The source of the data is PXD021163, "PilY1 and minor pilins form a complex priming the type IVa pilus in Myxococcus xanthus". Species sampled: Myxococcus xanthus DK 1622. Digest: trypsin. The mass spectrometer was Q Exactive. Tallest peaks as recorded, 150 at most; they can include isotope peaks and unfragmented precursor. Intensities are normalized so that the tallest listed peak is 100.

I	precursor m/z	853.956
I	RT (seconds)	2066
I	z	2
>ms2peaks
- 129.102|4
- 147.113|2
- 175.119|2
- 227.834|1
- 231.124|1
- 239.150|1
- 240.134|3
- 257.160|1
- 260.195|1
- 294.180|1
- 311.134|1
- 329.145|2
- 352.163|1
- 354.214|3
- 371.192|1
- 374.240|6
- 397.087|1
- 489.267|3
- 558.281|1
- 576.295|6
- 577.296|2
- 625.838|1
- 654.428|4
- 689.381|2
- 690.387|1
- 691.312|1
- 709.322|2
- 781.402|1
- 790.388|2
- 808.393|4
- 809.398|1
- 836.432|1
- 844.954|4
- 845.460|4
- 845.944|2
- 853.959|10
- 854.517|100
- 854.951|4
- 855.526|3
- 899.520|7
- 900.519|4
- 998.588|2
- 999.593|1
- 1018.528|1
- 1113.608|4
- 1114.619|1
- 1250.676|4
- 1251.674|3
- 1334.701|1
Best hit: EAQKHDVPIISDGGIK (99%)
Molecular formula: C74H123N21O25 | Explained intensity: 41% | Organism: Myxococcus xanthus | Stretches of unproven order: E1-Q3, P8-I9
What each peak is: 147.11: y1 +K; 260.20: y2 +I; 374.24: y4 +GG; 489.27: y5 +D; 576.30: y6 +S; 689.38: y7 +I; 899.52: y9 +PI; 998.59: y10 +V; 1113.61: y11 +D; 1250.68: y12 +H; 625.84: y12 2+; 329.15: b3 +EAQ; 709.32: b6 +KHD; 808.39: b7 +V; 1018.53: b9 +PI; 129.10: y1-H2O; 558.28: y6-H2O; 311.13: b3-H2O; 691.31: b6-H2O; 790.39: b7-H2O; 844.95: p-H2O 2+; 853.96: p 2+; 257.16: internal QK; 352.16: internal HDV; 577.30: y6 13C; 690.39: y7 13C; 809.40: b7 13C; 845.46: p-H2O 2+ 13C; 900.52: y9 13C; 999.59: y10 13C; 1114.62: y11 13C; 1251.67: y12 13C